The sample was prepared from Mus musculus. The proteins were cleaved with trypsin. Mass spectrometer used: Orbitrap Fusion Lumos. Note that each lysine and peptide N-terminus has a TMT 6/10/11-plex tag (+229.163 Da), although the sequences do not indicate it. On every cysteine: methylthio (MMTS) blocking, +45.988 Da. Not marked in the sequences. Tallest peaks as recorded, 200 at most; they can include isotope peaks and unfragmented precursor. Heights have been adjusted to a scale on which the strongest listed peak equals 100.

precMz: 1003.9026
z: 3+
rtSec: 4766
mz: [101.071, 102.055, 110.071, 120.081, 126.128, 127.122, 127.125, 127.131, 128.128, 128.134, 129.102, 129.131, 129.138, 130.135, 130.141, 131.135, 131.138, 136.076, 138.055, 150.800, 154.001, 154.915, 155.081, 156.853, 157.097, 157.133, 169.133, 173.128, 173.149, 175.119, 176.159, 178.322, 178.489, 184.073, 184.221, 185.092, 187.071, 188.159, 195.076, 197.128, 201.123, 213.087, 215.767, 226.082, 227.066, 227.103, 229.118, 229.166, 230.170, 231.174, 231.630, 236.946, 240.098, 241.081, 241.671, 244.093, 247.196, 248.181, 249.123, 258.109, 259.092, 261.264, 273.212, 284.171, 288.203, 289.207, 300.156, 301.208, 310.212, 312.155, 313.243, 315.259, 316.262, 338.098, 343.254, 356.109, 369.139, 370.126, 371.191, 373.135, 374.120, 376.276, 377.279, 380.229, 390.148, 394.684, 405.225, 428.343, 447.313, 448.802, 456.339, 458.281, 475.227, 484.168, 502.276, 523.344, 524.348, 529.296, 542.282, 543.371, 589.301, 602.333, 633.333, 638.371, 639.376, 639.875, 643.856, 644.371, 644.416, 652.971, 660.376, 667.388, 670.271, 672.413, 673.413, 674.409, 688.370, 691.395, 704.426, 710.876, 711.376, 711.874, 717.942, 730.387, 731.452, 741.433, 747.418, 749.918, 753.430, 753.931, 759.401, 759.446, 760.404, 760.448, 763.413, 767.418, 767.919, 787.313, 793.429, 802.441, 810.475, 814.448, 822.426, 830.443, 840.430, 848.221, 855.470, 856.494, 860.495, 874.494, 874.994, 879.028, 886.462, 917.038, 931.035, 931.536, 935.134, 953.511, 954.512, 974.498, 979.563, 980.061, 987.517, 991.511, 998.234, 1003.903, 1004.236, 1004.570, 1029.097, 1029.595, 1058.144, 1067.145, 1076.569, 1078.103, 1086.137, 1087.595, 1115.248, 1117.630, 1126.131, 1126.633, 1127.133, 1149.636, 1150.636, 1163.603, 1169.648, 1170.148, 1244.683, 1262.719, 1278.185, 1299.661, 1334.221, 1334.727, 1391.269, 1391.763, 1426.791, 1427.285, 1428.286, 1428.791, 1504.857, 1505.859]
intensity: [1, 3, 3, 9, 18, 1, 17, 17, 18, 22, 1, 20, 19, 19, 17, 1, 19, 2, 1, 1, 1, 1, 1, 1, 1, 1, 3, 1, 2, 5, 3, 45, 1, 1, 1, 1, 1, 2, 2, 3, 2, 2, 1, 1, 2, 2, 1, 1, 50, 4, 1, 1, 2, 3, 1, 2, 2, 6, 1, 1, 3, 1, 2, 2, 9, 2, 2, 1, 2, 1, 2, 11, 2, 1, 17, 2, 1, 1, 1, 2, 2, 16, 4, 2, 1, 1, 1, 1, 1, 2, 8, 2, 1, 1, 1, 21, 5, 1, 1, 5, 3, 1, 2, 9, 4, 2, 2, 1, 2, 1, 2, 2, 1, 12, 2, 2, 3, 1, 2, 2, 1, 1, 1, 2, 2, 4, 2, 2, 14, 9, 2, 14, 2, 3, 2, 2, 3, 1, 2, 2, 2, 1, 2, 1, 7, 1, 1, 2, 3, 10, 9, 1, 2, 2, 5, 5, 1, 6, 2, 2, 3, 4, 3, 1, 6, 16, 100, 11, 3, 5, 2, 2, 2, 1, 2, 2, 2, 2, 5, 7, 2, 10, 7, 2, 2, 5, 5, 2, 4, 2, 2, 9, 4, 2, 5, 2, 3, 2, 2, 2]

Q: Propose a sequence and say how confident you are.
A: ILSESPPPARLDIQ(+0.98)LPVISDDFK (prob. 0.95)

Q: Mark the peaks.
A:
imm. E: 102.055
imm. F: 120.081
reporter: 126.128
reporter: 127.122
reporter: 127.125
reporter: 127.131
reporter: 128.128
reporter: 128.134
reporter: 129.131
reporter: 129.138
reporter: 130.135
reporter: 130.141
reporter: 131.135
reporter: 131.138
int SP-CO: 157.097
int PV-CO: 169.133
int LS-CO: 173.128
int SP: 185.092
int PV: 197.128
int LS: 201.123
int LD: 229.118
cleaved tag: 230.170
cleaved tag isotope: 231.174
int LPV: 310.212
a(1): 315.259
a(1) isotope: 316.262
b(1): 343.254
y(1): 376.276
y(1) isotope: 377.279
a(2): 428.343
b(2): 456.339
y(2): 523.344
y(2) isotope: 524.348
b(3): 543.371
y(3): 638.371
y(3) isotope: 639.376
a(4): 644.416
b(4): 672.413
b(4) isotope: 673.413
a(5): 731.452
b(5)-H2O: 741.433
b(12)^2: 753.430
b(12)^2 isotope: 753.931
b(5): 759.446
b(5) isotope: 760.448
y(5)-H2O: 822.426
y(5): 840.430
b(6): 856.494
b(14)^2: 874.494
b(14)^2 isotope: 874.994
b(15)^2: 931.035
b(15)^2 isotope: 931.536
y(6): 953.511
y(6) isotope: 954.512
b(16)^2: 979.563
b(16)^2 isotope: 980.061
precursor-NH3^3: 998.234
precursor^3: 1003.903
b(17)^2: 1029.097
b(17)^2 isotope: 1029.595
y(18)^2: 1126.131
y(18)^2 isotope: 1126.633
y(18)^2 2nd isotope: 1127.133
y(8): 1149.636
y(8) isotope: 1150.636
y(19)^2: 1169.648
y(9): 1262.719
y(22)^2: 1334.221
y(11): 1504.857
y(11) isotope: 1505.859

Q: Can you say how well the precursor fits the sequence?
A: m/z (calc) = 1003.9019; error = +0.7 ppm.